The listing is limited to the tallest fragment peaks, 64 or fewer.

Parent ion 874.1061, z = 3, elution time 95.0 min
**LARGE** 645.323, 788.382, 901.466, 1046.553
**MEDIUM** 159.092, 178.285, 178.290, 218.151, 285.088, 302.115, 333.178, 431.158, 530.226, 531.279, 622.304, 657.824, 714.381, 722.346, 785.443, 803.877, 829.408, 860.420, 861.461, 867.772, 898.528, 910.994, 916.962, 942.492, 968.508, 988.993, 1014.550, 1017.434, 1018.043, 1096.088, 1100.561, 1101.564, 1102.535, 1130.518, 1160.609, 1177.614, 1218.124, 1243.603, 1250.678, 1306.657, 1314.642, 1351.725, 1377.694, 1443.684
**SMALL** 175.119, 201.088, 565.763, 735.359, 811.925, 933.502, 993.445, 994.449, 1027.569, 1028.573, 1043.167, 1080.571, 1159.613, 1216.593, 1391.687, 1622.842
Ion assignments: [(901.466, "y8"), (788.382, "y7"), (645.323, "y6"), (531.279, "y5"), (1014.550, "y9"), (1130.518, "b10"), (1443.684, "b13"), (1017.434, "b9"), (1243.603, "b11"), (1177.614, "y10"), (1306.657, "y11"), (218.151, "y2"), (333.178, "y3"), (1314.642, "b12"), (1377.694, "y12"), (1159.613, "y10-H2O")]
Peptide call: SAVEQQMNELLAEYLLE(+14.02)NPTDAK (prob. 0.90)
Molecular formula: C113H182N28O41S | Calculated monoisotopic mass: 2619.2738 Da | Cleavages seen: 12 of 22 | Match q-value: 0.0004 | Species: Escherichia coli | Measured neutral mass: 2619.296 Da | Residues whose order the peaks leave open: S1-E9, P19-T20, A22-K23

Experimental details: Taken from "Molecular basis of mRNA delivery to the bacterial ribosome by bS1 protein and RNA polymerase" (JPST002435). The sample derives from Escherichia coli. Sample conditions: fraction: peptide SEC fraction 7. enzyme=trypsin. Mass spectrometer: Orbitrap Fusion Lumos. Fragmentation method: HCD.